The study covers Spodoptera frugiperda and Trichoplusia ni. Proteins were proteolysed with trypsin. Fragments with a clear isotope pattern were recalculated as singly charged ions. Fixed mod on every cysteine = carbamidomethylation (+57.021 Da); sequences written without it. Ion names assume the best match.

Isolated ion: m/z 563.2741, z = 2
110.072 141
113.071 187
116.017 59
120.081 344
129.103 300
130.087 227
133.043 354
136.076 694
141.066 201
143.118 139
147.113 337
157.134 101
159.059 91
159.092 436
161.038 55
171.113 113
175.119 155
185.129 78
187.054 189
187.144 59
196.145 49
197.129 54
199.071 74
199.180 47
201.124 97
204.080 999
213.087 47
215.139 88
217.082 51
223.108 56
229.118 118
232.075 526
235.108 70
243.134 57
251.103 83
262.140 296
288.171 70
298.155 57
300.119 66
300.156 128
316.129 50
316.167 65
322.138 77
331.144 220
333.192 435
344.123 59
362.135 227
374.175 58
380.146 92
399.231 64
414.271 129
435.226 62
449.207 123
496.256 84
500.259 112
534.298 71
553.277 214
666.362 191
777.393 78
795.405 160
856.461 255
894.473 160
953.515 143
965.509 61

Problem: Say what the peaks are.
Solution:
147.113 y1
333.192 y2
496.256 y3
553.277 y4
666.362 y5
795.405 y6
894.473 y7
965.509 y8
232.075 b2
331.144 b3
129.103 y1-H2O
130.087 y1-NH3
316.167 y2-NH3
777.393 y6-H2O
133.043 a1
204.080 a2
143.118 internal AV-CO
171.113 internal AV
201.124 internal VE-CO
215.139 internal EL-CO
229.118 internal VE
243.134 internal EL
300.156 internal AVE
136.076 immonium Y
159.092 immonium W

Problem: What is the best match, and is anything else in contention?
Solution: CAVELGYWK
Probability: 0.99

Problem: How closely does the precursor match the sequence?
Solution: The theoretical m/z is 563.2735, which gives an error of +1.0 ppm.

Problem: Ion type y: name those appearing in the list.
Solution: y1, y2, y3, y4, y5, y6, y7 and y8.

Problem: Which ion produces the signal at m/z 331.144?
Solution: At m/z 331.144: b3, corresponding to the first 3 residues (CAV), charge 1+.